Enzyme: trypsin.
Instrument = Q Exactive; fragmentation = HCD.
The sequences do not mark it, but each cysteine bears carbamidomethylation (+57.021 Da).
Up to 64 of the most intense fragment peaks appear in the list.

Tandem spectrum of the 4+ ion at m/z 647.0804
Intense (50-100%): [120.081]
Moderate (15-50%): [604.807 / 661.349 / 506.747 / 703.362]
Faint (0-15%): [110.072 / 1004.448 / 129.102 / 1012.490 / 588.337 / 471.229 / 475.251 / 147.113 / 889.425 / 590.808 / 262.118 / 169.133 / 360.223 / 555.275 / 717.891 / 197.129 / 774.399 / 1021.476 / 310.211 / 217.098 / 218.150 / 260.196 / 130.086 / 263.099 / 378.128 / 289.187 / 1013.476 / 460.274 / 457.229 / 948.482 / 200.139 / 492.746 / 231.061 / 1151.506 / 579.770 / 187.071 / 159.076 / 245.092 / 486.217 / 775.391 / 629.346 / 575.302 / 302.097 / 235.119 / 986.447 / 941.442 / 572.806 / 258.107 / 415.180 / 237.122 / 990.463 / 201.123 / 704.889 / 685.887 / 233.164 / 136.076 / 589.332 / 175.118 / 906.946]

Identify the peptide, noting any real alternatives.
KATM[Oxidation]ELGGHAPVLIFDDADLDAAAK
Confidence: 0.99

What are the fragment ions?
110.072 -> imm. H, 120.081 -> imm. F, 129.102 -> y1-H2O, 130.086 -> y1-NH3, 147.113 -> y1, 159.076 -> internal-DA-CO, 169.133 -> internal-PV-CO, 187.071 -> internal-DA, 197.129 -> internal-PV, 200.139 -> b2, 201.123 -> y2-NH3, 218.150 -> y2, 231.061 -> internal-DD, 258.107 -> internal-DAA, 289.187 -> y3, 302.097 -> internal-DDA, 310.211 -> internal-PVL, 360.223 -> y4, 378.128 -> internal-FDD, 415.180 -> internal-DADL, 471.229 -> b9^2, 475.251 -> y5, 506.747 -> b10^2, 555.275 -> b11^2, 588.337 -> y6, 604.807 -> b12^2, 661.349 -> b13^2, 703.362 -> y7, 717.891 -> b14^2, 774.399 -> y8, 889.425 -> y9, 941.442 -> b9, 948.482 -> y19^2, 986.447 -> y10-H2O, 1004.448 -> y10, 1012.490 -> b10

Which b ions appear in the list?
b2, b9, b10, b11, b12, b13 and b14.